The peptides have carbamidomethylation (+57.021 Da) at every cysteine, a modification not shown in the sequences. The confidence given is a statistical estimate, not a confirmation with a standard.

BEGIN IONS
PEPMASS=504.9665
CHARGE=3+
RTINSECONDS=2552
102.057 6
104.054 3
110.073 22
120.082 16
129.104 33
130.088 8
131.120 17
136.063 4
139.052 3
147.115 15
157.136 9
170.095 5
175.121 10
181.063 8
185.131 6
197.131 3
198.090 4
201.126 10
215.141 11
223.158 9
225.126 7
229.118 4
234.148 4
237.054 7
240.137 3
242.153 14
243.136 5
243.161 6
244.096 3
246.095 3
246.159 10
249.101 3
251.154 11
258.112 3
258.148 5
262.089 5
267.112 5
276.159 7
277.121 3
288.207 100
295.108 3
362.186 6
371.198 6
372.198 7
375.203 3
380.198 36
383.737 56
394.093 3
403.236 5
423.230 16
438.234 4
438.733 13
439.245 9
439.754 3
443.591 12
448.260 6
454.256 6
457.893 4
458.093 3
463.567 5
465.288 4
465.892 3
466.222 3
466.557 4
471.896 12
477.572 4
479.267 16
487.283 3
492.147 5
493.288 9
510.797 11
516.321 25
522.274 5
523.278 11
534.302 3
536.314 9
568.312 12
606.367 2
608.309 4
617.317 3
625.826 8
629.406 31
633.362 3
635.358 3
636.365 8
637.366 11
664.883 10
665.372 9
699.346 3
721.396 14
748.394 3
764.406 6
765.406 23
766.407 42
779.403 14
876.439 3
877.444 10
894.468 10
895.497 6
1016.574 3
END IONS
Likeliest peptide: IAPSKELAQEIVSK, probability 0.90
PTMs: none | Formula: C67H117N17O22 | Calculated mass: 1511.8559 Da | Error: +14.4 ppm | Intensity explained: 12% | Backbone bonds with an ion: 5 of 13 | Source protein: Dihydroxyacetone kinase subunit DhaK (dhaK, A0AAW9KC19) | Protein positions: 228-241 | Organism: Carnobacterium maltaromaticum | Order taken from the database: I1-A2, P3-K5, E6-E10, I11-V12
Peak identities: 102.057 [Imm-E] | 129.104 [y1-H2O] | 130.088 [y1-NH3] | 147.115 [y1] | 157.136 [a2] | 185.131 [b2] | 215.141 [y4-NH3²⁺] | 234.148 [y2] | 443.591 [y12³⁺] | 534.302 [b10²⁺] | 664.883 [y12²⁺] | 1016.574 [y9]
Further peaks fit a co-eluting peptide: LEHIIDLR, 2+, precursor 504.80. Ions: 175.121 [y1] | 243.136 [b2] | 288.207 [y2] | 380.198 [b3] | 403.236 [y3] | 516.321 [y4] | 606.367 [b5] | 629.406 [y5] | 721.396 [b6]

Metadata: Experimental condition: material: bacterial cells; medium: meat simulation medium; time: exponential growth phase. Digestion enzyme: trypsin. Acquisition details: instrument Q Exactive HF-X, fragmentation HCD.